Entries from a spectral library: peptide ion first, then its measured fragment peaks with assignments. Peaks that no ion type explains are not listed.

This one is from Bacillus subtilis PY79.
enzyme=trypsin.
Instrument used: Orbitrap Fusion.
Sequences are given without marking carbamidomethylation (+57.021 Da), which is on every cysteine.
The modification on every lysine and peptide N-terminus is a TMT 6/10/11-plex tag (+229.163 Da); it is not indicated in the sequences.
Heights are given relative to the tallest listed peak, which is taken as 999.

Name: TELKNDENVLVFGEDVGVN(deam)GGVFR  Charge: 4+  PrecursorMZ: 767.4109
120.081 101 immonium F
175.120 51 y1
230.171 48 intact tag
302.099 29 internal GED
305.162 40 y2-NH3
449.169 39 internal FGED
460.262 25 b2
535.301 256 y5
633.303 33 y6-NH3
650.328 236 y6
749.397 57 y7
806.419 222 y8
905.487 66 y9
930.606 57 b4
1020.514 42 y10
1044.649 33 b5
1159.674 253 b6
1206.578 46 y12
1288.719 173 b7
1353.646 33 y13
1384.740 29 b8-H2O
1402.760 999 b8
1473.839 343 a9
1483.811 29 b9-H2O
1501.829 867 b9
1586.921 76 a10
1597.896 27 b10-NH3
1614.908 660 b10
1685.987 29 a11
1713.985 242 b11
2162.144 68 b15
Certainty: near certain, 99%

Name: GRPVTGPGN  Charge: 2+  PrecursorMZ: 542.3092
212.103 54 internal GPG
230.171 160 intact tag
270.109 64 y3-NH3
287.136 153 y3
327.131 53 y4-NH3
344.158 65 y4
426.267 136 b2-NH3
447.772 56 b7²⁺
533.797 999 p-NH3²⁺
622.389 179 b4-NH3
723.437 156 b5-NH3
780.458 287 b6-NH3
797.427 103 y8
951.552 154 b8
Certainty: near certain, 99%